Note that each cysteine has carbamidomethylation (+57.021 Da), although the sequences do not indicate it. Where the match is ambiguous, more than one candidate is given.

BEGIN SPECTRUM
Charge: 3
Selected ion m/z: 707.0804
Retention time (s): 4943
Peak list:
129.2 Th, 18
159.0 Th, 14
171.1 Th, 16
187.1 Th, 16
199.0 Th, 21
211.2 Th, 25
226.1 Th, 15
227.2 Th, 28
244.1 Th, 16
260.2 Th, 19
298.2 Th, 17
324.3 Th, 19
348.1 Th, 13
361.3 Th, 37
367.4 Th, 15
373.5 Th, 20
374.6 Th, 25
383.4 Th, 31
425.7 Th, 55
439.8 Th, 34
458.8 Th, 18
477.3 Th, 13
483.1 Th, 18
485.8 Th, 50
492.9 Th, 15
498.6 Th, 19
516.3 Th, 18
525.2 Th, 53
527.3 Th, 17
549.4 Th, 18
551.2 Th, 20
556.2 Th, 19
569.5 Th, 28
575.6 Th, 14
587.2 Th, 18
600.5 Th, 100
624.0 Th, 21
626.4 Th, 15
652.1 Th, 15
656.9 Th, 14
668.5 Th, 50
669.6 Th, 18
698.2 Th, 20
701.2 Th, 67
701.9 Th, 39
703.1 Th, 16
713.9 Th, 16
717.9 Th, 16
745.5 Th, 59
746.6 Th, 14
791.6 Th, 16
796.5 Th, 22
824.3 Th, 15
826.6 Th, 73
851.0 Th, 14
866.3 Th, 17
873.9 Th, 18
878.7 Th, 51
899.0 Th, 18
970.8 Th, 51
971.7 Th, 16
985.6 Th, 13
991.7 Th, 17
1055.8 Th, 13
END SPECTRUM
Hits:
1. PVRDVTPLLGTPQPFQILK, near certain
PTMs: none; Mass error: -0.3 ppm; Cleavages seen: 11 of 18
Labelled peaks:
ion	m/z
y1-H2O	129.2
y2	260.2
y3	373.5
b7^2+	383.4
b8^2+	439.8
b10^2+	525.2
b11^2+	575.6
b12^2+	624.0
b6	668.5
b6 13C	669.6
precursor-H2O^3+	701.2
y6	745.5
y6 13C	746.6
y15^2+	826.6
b8	878.7
y8	970.8
y8 13C	971.7
b9	991.7

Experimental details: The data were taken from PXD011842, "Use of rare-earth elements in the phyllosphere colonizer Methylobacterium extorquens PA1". The sample under study is from Methylorubrum extorquens PA1. Recorded for this sample: strain: PA1; material: bacterial cells. The protease used was trypsin. Spectra from Orbitrap Fusion, fragmentation method HCD. Expect fragment mass errors of up to 0.5 m/z.